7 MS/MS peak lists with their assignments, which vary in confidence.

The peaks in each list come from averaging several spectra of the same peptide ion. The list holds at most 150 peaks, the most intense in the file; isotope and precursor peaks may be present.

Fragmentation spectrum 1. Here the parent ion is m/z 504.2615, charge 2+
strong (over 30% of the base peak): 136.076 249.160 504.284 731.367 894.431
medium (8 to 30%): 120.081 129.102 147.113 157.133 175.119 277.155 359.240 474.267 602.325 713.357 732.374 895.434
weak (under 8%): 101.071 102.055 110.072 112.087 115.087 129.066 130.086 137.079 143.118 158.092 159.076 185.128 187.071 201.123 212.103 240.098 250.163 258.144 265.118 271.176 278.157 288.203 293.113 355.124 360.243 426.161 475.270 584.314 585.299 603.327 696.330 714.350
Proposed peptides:
1) LYEQDALR - secure, 99%
Fragment matches: 101.071 (immonium Q), 102.055 (immonium E), 112.087 (immonium R-NH3), 136.076 (immonium Y), 137.079 (immonium Y M+1), 157.133 (internal AL-CO), 158.092 (y(1)-NH3), 159.076 (internal DA-CO), 175.119 (y(1)), 185.128 (internal AL), 187.071 (internal DA), 249.160 (a(2)), 250.163 (a(2) M+1), 265.118 (internal YE-CO), 271.176 (y(2)-NH3), 277.155 (b(2)), 278.157 (b(2) M+1), 288.203 (y(2)), 293.113 (internal YE), 359.240 (y(3)), 360.243 (y(3) M+1), 474.267 (y(4)), 475.270 (y(4) M+1), 584.314 (y(5)-H2O), 585.299 (y(5)-NH3), 602.325 (y(5)), 603.327 (y(5) M+1), 713.357 (y(6)-H2O), 714.350 (y(6)-H2O M+1), 731.367 (y(6)), 732.374 (y(6) M+1), 894.431 (y(7)), 895.434 (y(7) M+1)

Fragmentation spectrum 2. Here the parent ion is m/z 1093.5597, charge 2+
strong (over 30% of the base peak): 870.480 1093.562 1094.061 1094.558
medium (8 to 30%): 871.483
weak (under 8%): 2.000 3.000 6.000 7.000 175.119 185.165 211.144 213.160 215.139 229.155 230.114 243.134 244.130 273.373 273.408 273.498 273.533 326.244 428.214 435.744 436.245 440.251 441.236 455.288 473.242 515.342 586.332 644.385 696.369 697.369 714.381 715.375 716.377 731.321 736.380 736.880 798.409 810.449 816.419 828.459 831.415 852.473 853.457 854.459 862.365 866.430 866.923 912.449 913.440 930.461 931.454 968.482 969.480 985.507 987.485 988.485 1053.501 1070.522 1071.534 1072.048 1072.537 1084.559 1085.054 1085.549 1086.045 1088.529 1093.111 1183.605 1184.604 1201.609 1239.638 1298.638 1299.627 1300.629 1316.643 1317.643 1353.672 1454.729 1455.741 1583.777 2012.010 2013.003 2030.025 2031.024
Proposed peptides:
1) LVIEMETNGTIDPEEAIRR - secure, 99%
Fragment matches: 175.119 (y(1)), 185.165 (a(2)), 213.160 (b(2)), 215.139 (internal TI), 243.134 (internal IE), 326.244 (b(3)), 455.288 (b(4)), 473.242 (internal VIEM), 515.342 (y(4)), 586.332 (b(5)), 644.385 (y(5)), 696.369 (internal PEEAIR), 697.369 (internal PEEAIR M+1), 715.375 (b(6)), 716.377 (b(6) M+1), 736.380 (y(13)++), 736.880 (y(13)++ M+1), 798.409 (b(7)-H2O), 816.419 (b(7)), 852.473 (y(7)-H2O), 853.457 (y(7)-NH3), 854.459 (y(7)-NH3 M+1), 866.430 (y(15)++), 866.923 (y(15)++ M+1), 870.480 (y(7)), 871.483 (y(7) M+1), 912.449 (b(8)-H2O), 913.440 (b(8)-NH3), 930.461 (b(8)), 931.454 (b(8) M+1), 968.482 (y(8)-NH3), 969.480 (y(8)-NH3 M+1), 985.507 (y(8)), 987.485 (b(9)), 988.485 (b(9) M+1), 1070.522 (b(10)-H2O), 1084.559 (precursor-H2O++), 1085.054 (precursor-NH3++), 1085.549 (precursor-NH3++ M+1), 1086.045 (precursor-NH3++ M+2), 1088.529 (b(10)), 1093.562 (precursor++), 1094.061 (precursor++ M+1), 1094.558 (precursor++ M+2), 1183.605 (b(11)-H2O), 1184.604 (b(11)-H2O M+1), 1201.609 (b(11)), 1239.638 (y(11)-NH3), 1298.638 (b(12)-H2O), 1299.627 (b(12)-NH3), 1300.629 (b(12)-NH3 M+1), 1316.643 (b(12)), 1317.643 (b(12) M+1), 1353.672 (y(12)-NH3), 1454.729 (y(13)-NH3), 1583.777 (y(14)-NH3), 2012.010 (b(18)), 2013.003 (b(18) M+1)

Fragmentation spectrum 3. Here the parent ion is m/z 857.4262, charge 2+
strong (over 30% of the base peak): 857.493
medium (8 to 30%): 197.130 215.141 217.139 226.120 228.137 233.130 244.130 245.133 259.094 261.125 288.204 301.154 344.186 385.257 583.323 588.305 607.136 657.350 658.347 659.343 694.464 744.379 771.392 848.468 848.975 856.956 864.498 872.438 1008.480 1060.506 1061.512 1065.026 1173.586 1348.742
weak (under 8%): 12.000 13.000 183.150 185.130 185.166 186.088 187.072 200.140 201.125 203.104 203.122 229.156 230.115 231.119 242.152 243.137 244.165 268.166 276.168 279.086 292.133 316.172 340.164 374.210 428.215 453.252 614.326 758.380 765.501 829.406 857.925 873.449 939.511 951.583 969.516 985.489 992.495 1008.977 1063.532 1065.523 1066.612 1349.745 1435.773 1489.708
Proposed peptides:
1) M[Oxidation]MSPNADWAPVLPIR - uncertain, 45%
2) MM[Oxidation]SPNADWAPVLPIR - uncertain, 40%
The site of the modification is ambiguous.
Fragment matches, assuming the first: 279.086 (b(2)), 288.204 (y(2)), 385.257 (y(3)), 694.464 (y(6)), 765.501 (y(7)), 951.583 (y(8)), 1066.612 (y(9)), 1348.742 (y(12)), 1349.745 (y(12) M+1), 1435.773 (y(13))

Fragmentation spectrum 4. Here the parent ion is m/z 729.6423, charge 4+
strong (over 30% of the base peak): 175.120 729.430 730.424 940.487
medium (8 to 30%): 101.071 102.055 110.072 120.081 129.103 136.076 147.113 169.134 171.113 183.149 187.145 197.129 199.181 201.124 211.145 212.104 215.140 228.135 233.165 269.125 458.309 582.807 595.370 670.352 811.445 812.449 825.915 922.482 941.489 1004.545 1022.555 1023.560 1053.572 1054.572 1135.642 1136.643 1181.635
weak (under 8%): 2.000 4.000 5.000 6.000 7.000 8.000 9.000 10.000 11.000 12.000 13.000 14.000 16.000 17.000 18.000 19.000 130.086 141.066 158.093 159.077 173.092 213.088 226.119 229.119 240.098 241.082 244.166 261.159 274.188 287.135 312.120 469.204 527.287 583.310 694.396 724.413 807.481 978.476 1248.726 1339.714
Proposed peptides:
1) LTDILHISELLQEAGTQLESEHALVR - secure, 99%
Fragment matches: 101.071 (immonium Q), 102.055 (immonium E), 110.072 (immonium H), 141.066 (internal GT-H2O), 158.093 (y(1)-NH3), 159.077 (internal GT), 175.120 (y(1)), 187.145 (a(2)), 197.129 (b(2)-H2O), 201.124 (internal IS), 215.140 (b(2)), 229.119 (internal DI), 269.125 (internal GTQ-H2O), 274.188 (y(2)), 287.135 (internal GTQ), 458.309 (y(4)), 527.287 (y(9)++), 582.807 (y(10)-NH3++), 583.310 (y(10)-NH3++ M+1), 595.370 (y(5)), 670.352 (y(12)++), 724.413 (y(6)), 811.445 (y(7)), 812.449 (y(7) M+1), 825.915 (y(15)-NH3++), 922.482 (y(8)-H2O), 940.487 (y(8)), 941.489 (y(8) M+1), 1004.545 (b(9)-H2O), 1022.555 (b(9)), 1023.560 (b(9) M+1), 1053.572 (y(9)), 1054.572 (y(9) M+1), 1135.642 (b(10)), 1136.643 (b(10) M+1), 1181.635 (y(10)), 1248.726 (b(11))

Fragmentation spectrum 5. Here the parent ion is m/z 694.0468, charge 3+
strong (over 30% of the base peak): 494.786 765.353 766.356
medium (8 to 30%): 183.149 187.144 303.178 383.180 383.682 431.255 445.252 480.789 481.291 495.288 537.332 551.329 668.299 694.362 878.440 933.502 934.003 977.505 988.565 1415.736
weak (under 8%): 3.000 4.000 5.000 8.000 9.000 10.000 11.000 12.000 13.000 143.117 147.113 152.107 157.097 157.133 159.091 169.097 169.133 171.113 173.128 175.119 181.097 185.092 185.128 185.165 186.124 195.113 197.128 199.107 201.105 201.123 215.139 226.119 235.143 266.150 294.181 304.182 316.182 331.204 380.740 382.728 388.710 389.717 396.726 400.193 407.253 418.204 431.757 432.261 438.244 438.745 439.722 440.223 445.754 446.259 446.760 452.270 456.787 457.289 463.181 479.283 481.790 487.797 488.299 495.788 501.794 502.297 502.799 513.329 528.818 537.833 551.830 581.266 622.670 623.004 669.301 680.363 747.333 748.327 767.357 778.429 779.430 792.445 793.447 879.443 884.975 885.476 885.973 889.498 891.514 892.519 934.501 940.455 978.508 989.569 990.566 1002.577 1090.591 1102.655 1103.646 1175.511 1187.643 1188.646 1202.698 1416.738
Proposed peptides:
1) LTPPAGKPMPIVIPSYN[Deamidated]GAR - secure, 99%
Fragment matches: 157.097 (internal PS-CO), 169.097 (internal PA), 171.113 (internal TP-CO), 175.119 (y(1)), 181.097 (internal TP-H2O), 185.092 (internal PS), 186.124 (internal GK), 187.144 (a(2)), 195.113 (internal PP), 197.128 (b(2)-H2O), 199.107 (internal TP), 215.139 (b(2)), 226.119 (internal PAG), 266.150 (internal PPA), 294.181 (b(3)-H2O), 303.178 (y(3)), 304.182 (y(3) M+1), 383.180 (y(7)++), 383.682 (y(7)++ M+1), 400.193 (y(4)-H2O), 418.204 (y(4)), 438.244 (b(9)-H2O++), 438.745 (b(9)-H2O++ M+1), 439.722 (y(8)++), 440.223 (y(8)++ M+1), 463.181 (internal PSYN[Deamidated]), 581.266 (y(5)), 622.670 (y(18)+++), 623.004 (y(18)+++ M+1), 668.299 (y(6)), 669.301 (y(6) M+1), 748.327 (y(7)-NH3), 765.353 (y(7)), 766.356 (y(7) M+1), 767.357 (y(7) M+2), 878.440 (y(8)), 879.443 (y(8) M+1), 884.975 (y(17)++), 885.476 (y(17)++ M+1), 885.973 (y(17)++ M+2), 933.502 (y(18)++), 934.003 (y(18)++ M+1), 934.501 (y(18)++ M+2), 977.505 (y(9)), 978.508 (y(9) M+1), 1090.591 (y(10)), 1187.643 (y(11)), 1188.646 (y(11) M+1), 1202.698 (b(12)), 1415.736 (y(13)), 1416.738 (y(13) M+1)

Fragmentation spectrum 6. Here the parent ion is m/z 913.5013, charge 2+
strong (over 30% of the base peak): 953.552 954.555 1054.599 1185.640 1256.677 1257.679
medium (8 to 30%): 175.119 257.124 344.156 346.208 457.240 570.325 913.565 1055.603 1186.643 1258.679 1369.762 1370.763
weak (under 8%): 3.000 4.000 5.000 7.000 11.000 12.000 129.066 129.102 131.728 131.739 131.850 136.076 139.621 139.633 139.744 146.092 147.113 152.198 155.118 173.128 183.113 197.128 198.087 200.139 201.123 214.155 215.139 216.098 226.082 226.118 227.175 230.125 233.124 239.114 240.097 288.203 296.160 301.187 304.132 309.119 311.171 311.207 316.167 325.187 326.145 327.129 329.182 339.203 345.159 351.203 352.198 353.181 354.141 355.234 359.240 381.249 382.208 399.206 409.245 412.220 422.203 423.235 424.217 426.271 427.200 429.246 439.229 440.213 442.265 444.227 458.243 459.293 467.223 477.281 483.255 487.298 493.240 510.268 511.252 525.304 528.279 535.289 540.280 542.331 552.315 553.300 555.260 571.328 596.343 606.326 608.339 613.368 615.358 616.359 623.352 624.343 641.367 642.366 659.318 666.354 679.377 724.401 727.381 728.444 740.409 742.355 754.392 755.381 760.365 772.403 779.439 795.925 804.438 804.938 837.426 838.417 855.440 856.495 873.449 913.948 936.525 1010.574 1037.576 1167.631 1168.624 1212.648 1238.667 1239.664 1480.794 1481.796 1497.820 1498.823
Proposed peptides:
1) LSQQLAMTPQLQQAIR - secure, 99%
Fragment matches: 173.128 (a(2)), 175.119 (y(1)), 183.113 (b(2)-H2O), 198.087 (internal SQ-H2O), 201.123 (b(2)), 216.098 (internal SQ), 226.118 (internal PQ), 257.124 (internal QQ), 288.203 (y(2)), 301.187 (a(3)), 304.132 (internal AMT), 311.171 (b(3)-H2O), 316.167 (internal LAM), 326.145 (internal SQQ-H2O), 329.182 (b(3)), 339.203 (internal PQL), 344.156 (internal SQQ), 345.159 (internal SQQ M+1), 359.240 (y(3)), 429.246 (a(4)), 439.229 (b(4)-H2O), 440.213 (b(4)-NH3), 444.227 (internal QLAM), 457.240 (b(4)), 458.243 (b(4) M+1), 477.281 (y(8)++), 487.298 (y(4)), 542.331 (a(5)), 552.315 (b(5)-H2O), 553.300 (b(5)-NH3), 570.325 (b(5)), 571.328 (b(5) M+1), 613.368 (a(6)), 615.358 (y(5)), 616.359 (y(5) M+1), 623.352 (b(6)-H2O), 641.367 (b(6)), 642.366 (b(6) M+1), 666.354 (internal PQLQQA), 728.444 (y(6)), 740.409 (y(13)-H2O++), 754.392 (b(7)-H2O), 755.381 (b(7)-NH3), 772.403 (b(7)), 804.438 (y(14)-H2O++), 804.938 (y(14)-H2O++ M+1), 855.440 (b(8)-H2O), 856.495 (y(7)), 873.449 (b(8)), 936.525 (y(8)-NH3), 953.552 (y(8)), 954.555 (y(8) M+1), 1037.576 (y(9)-NH3), 1054.599 (y(9)), 1055.603 (y(9) M+1), 1167.631 (y(10)-H2O), 1168.624 (y(10)-H2O M+1), 1185.640 (y(10)), 1186.643 (y(10) M+1), 1238.667 (y(11)-H2O), 1239.664 (y(11)-H2O M+1), 1256.677 (y(11)), 1257.679 (y(11) M+1), 1258.679 (y(11) M+2), 1369.762 (y(12)), 1370.763 (y(12) M+1), 1480.794 (y(13)-NH3), 1481.796 (y(13)-NH3 M+1), 1497.820 (y(13)), 1498.823 (y(13) M+1)

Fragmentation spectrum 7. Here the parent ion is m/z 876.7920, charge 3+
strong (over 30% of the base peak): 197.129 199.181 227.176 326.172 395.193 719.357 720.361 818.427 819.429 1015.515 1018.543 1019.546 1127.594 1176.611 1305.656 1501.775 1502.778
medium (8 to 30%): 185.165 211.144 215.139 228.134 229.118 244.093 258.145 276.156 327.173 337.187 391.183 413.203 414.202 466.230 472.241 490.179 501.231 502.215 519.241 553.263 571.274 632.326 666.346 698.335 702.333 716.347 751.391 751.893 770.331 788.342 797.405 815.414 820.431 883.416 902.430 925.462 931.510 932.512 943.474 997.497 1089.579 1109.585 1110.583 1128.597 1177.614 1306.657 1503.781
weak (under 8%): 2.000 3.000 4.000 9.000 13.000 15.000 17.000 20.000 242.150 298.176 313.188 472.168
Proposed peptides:
1) LLTGTDDVQAIPVESASIVSLQDEK - secure, 99%
Fragment matches: 197.129 (internal PV), 199.181 (a(2)), 211.144 (internal IP), 215.139 (internal LT), 227.176 (b(2)), 228.134 (internal VQ), 229.118 (internal VE), 242.150 (internal LQ), 244.093 (internal QD), 258.145 (y(2)-H2O), 276.156 (y(2)), 313.188 (internal QAI), 326.172 (internal PVE), 327.173 (internal PVE M+1), 391.183 (y(3)), 413.203 (internal PVES), 414.202 (internal DVQA), 501.231 (y(4)-H2O), 502.215 (y(4)-NH3), 519.241 (y(4)), 571.274 (internal PVESAS), 632.326 (y(5)), 698.335 (b(7)-H2O), 702.333 (y(6)-NH3), 716.347 (b(7)), 719.357 (y(6)), 720.361 (y(6) M+1), 751.391 (y(14)++), 751.893 (y(14)++ M+1), 797.405 (b(8)-H2O), 815.414 (b(8)), 818.427 (y(7)), 819.429 (y(7) M+1), 820.431 (y(7) M+2), 925.462 (b(9)-H2O), 931.510 (y(8)), 932.512 (y(8) M+1), 943.474 (b(9)), 1018.543 (y(9)), 1019.546 (y(9) M+1), 1089.579 (y(10)), 1109.585 (b(11)-H2O), 1110.583 (b(11)-H2O M+1), 1127.594 (b(11)), 1128.597 (b(11) M+1), 1176.611 (y(11)), 1177.614 (y(11) M+1), 1305.656 (y(12)), 1306.657 (y(12) M+1), 1501.775 (y(14)), 1502.778 (y(14) M+1), 1503.781 (y(14) M+2)

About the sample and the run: Species of origin: Escherichia coli. Fragment ions were generated by HCD.